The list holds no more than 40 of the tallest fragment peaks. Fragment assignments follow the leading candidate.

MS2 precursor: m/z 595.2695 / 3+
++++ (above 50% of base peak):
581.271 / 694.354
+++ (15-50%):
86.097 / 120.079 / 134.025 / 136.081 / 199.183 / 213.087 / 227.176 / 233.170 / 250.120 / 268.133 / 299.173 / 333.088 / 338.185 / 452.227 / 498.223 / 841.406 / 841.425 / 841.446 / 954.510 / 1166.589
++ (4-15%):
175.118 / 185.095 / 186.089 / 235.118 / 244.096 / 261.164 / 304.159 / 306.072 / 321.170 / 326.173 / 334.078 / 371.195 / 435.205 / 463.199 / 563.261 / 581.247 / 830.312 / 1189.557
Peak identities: 175.118 y1 +R | 338.185 y2 +Y | 452.227 y3 +N | 581.271 y4 +E | 694.354 y5 +L | 841.425 y6 +F | 954.510 y7 +L | 1166.589 y9 +PD | 333.088 b3 +DGC(cam) | 435.205 y3-17 | 563.261 y4-18 | 185.095 internal-PS | 213.087 internal-PD | 233.170 internal-LF-28 | 244.096 internal-EN | 261.164 internal-LF | 326.173 internal-PDL | 498.223 internal-PSTPD | 86.097 immonium L/I | 120.079 immonium F
Rank 1: DGC(cam)PSTPDLFLENYR 0.99
Modifications: carbamidomethylation on C3
Chemical formula: C77H114N20O27S
Monoisotopic mass: 1782.7883 Da
Bonds covered: 9 of 14
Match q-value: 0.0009
Precursor neutral mass: 1782.787 Da
Order not fixed by the main ion series: D1-C3, P4-T6, P7-D8

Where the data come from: Organism(s): Schistosoma haematobium. The digestion used trypsin. The instrument used was TripleTOF 5600.